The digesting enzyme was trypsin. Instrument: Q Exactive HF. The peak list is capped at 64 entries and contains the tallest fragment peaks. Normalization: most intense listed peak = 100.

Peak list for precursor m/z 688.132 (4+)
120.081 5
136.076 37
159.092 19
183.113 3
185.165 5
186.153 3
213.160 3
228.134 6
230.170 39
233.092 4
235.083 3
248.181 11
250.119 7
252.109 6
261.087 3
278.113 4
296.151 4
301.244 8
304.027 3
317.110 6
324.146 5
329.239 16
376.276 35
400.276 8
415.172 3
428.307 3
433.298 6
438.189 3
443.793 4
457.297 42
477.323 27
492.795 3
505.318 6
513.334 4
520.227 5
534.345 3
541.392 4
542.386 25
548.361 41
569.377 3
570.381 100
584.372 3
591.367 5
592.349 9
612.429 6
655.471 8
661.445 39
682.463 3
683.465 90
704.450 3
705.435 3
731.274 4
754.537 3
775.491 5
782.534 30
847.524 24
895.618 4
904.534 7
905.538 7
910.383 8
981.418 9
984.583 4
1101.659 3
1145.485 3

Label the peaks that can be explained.
570.38 b4, 683.47 b5, 457.30 b3, 548.36 y3, 661.45 y4, 230.17 intact tag, 136.08 imm Y, 376.28 y1, 782.53 b6, 477.32 y2, 542.39 a4, 847.52 y5, 159.09 imm W, 329.24 b1, 400.28 b2, 655.47 a5, 301.24 a1, 250.12 internal NY-28, 317.11 internal SND, 252.11 internal NH, 228.13 internal LN, 324.15 internal HW, 185.17 internal LV-28, 278.11 internal NY, 984.58 y6, 296.15 internal HW-28, 895.62 b7, 213.16 internal LV, 415.17 internal YNH, 492.80 y6(2+), 754.54 a6, 438.19 internal NHW

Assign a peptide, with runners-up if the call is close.
* (+229.16)-VAGLLVLNYSNDYNHWLATK(+229.16) (99%)